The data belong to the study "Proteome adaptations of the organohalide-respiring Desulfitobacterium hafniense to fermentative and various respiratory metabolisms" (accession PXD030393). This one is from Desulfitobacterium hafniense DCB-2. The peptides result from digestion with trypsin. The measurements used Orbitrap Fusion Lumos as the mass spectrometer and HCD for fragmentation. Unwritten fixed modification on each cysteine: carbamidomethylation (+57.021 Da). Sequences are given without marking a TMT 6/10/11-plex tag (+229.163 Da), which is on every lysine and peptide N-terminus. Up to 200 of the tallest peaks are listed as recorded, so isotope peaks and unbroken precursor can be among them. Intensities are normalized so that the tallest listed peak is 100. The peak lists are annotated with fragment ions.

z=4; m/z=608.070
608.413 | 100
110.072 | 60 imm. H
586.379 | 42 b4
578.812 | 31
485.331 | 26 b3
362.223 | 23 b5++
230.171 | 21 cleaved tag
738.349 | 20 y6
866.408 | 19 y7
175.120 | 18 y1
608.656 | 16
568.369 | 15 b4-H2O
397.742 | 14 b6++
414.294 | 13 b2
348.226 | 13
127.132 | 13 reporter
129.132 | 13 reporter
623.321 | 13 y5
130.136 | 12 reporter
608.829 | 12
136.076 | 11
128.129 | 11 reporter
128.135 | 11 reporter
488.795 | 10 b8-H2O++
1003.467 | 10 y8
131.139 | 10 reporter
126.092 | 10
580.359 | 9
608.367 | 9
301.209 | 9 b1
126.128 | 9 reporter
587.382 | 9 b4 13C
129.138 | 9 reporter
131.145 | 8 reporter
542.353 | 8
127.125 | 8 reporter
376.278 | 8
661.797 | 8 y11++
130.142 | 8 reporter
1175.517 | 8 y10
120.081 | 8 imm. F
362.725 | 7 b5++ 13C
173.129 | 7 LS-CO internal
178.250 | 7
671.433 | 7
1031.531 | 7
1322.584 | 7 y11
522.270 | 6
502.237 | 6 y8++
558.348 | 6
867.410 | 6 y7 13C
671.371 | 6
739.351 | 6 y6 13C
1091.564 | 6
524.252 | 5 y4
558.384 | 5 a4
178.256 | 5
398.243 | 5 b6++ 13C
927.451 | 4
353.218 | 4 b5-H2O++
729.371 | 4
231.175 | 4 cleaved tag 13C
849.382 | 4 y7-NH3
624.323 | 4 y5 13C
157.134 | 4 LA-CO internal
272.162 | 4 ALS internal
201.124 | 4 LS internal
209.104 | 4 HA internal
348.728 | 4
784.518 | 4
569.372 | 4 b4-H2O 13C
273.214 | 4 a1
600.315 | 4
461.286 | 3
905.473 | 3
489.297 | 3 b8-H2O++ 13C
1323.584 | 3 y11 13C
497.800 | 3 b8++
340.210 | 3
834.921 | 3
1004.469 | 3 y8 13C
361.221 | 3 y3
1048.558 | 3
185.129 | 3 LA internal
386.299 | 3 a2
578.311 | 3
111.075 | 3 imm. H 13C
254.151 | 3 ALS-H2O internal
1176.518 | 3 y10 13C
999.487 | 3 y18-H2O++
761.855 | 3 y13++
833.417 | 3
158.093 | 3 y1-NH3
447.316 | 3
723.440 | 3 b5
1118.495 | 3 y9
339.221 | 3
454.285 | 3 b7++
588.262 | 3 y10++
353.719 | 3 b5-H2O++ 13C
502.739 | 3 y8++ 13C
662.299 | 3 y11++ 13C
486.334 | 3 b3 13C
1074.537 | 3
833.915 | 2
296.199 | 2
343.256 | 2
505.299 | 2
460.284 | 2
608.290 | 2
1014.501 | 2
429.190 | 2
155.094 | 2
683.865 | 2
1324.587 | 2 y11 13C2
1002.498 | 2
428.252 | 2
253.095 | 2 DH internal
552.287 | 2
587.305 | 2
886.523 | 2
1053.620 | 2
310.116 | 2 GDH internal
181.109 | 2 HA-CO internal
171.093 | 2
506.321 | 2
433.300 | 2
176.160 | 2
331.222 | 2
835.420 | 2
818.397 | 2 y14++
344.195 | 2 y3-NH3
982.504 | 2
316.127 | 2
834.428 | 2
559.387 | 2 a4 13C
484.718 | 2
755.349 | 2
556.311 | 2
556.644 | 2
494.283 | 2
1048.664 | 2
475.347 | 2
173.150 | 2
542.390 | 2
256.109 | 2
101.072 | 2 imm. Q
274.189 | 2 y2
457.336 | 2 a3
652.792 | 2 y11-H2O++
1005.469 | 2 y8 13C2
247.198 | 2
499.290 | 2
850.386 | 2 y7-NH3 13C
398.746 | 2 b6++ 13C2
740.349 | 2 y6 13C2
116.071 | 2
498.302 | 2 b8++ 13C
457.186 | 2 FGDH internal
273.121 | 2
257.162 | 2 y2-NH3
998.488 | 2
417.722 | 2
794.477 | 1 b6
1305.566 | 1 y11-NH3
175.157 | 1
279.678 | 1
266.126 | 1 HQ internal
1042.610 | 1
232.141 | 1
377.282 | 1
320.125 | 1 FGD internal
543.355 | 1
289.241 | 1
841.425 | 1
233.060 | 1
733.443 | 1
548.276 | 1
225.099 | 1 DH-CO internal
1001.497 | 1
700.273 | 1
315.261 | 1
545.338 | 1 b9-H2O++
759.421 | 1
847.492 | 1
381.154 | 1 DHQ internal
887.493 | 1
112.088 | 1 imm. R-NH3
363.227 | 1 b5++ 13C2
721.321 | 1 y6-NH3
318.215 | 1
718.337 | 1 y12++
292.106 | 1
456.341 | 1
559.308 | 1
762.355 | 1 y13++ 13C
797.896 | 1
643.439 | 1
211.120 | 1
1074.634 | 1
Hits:
  ALATHALSIFGDHQDVM(+31.99)SVR	very likely, 90%
Mods: dioxidation on M17
Formula: C102[13C]4H170N29[15N]O33S
Explained intensity: 60%
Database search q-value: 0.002
Protein: Pyruvate:ferredoxin oxidoreductase (Dhaf_0054, B8FY18)
Neutral mass: 2428.251 Da